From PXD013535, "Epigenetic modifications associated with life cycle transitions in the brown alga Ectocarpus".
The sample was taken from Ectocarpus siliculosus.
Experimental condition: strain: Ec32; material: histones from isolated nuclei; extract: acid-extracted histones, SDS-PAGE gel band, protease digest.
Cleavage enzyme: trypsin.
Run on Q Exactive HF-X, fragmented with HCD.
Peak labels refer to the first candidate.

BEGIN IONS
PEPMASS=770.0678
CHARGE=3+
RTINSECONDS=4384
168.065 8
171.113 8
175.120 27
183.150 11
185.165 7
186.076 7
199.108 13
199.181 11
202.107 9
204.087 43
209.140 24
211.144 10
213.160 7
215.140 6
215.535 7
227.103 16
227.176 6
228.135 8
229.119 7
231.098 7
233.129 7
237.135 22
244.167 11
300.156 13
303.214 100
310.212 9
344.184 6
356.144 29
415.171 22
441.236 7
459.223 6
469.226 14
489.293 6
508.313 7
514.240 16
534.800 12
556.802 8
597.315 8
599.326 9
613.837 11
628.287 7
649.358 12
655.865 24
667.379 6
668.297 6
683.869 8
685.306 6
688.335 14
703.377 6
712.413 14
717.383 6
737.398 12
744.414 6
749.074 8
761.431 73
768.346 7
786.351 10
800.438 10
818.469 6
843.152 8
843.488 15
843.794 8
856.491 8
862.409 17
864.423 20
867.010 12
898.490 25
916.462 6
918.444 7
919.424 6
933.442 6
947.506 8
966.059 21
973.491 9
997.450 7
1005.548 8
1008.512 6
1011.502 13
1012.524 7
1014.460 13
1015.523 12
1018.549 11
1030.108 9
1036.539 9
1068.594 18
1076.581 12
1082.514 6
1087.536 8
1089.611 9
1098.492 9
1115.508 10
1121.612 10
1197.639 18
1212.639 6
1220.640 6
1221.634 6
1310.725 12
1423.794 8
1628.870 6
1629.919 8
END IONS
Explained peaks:
mz,ion
244.167,y2
864.423,y7
1011.502,y8
1036.539,y18 2+
237.135,b2
1089.611,b10
613.837,b11 2+
649.358,b12 2+
703.377,y6-CH4SO
800.438,y7-CH4SO
947.506,y8-CH4SO
209.140,a2
ID: HVNLLLQAAEHAFPVYM(ox)NPK 0.60